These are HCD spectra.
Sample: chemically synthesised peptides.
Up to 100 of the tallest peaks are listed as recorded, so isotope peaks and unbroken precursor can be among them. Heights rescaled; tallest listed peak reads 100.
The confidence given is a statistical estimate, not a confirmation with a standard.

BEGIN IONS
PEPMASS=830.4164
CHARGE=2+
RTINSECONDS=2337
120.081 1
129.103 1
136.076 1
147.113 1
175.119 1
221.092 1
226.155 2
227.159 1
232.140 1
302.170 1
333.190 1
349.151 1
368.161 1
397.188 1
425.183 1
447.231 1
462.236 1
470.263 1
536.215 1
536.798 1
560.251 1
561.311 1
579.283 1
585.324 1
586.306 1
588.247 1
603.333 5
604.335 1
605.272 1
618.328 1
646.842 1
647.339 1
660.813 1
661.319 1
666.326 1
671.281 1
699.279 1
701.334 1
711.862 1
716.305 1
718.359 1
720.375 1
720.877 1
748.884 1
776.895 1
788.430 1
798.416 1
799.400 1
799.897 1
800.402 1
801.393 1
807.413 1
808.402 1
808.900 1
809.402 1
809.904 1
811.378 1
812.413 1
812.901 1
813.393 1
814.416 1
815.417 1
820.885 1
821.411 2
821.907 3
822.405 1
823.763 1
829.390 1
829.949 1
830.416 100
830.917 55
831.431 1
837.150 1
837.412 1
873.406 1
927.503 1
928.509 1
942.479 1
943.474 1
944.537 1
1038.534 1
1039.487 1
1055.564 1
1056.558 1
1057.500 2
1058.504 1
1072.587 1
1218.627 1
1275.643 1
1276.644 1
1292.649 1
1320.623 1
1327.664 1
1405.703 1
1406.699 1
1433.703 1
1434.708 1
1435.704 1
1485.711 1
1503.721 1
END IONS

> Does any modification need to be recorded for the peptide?
No, none to report.

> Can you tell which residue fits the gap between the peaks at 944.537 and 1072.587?
The step is 128.050; glutamine (Q) has residue mass 128.059 and matches it.

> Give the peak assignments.
y1 +R (175.119); y2 +G (232.140); y3 +T (333.190); y6 +GGR (603.333); y7 +D (718.359); y9 +LL (944.537); y10 +Q (1072.587); y10^2+ (536.798); y11^2+ +Y (618.328); y12^2+ +G (646.842); y13^2+ +F (720.375); y14^2+ +G (748.884); b2 +YG (221.092); b3 +F (368.161); b4 +G (425.183); b5 +Y (588.247); b6 +Q (716.305); b8 +LL (942.479); b9 +D (1057.500); b14 (1485.711); y6-H2O (585.324); y6-NH3 (586.306); y7-NH3 (701.334); y8-NH3 (814.416); y9-NH3 (927.503); y10-NH3 (1055.564); y11-NH3 (1218.627); y12-NH3 (1275.643); y13-NH3^2+ (711.862); b6-NH3 (699.279); b7-H2O (811.378); b9-H2O (1039.487); a4 (397.188); a5 (560.251); p-H2O^2+ (821.411); p-NH3^2+ (821.907); p^2+ (830.416); internal GYQ (349.151); internal GYQL (462.236); internal QLLD (470.263); immonium F (120.081); immonium Y (136.076); y6 isotope (604.335); y12^2+ isotope (647.339); y13^2+ isotope (720.877); y8-NH3 isotope (815.417); p-NH3^2+ isotope (822.405); p^2+ isotope (830.917); y9-NH3 isotope (928.509); b8 isotope (943.474); y10-NH3 isotope (1056.558); b9 isotope (1058.504); y12-NH3 isotope (1276.644)

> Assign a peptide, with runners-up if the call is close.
{"YGFGYQLLDGGRTGR": "near certain"}

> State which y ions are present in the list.
y1, y2, y3, y6, y7, y9, y10, y11, y12, y13 and y14.

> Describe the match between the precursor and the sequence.
Referenced to the computed m/z of 830.4155, the error is +1.0 ppm.

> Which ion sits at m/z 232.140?
m/z 232.140, ion y2, the last 2 residues (GR), charge 1+.

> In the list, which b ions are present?
b2, b3, b4, b5, b6, b8, b9 and b14.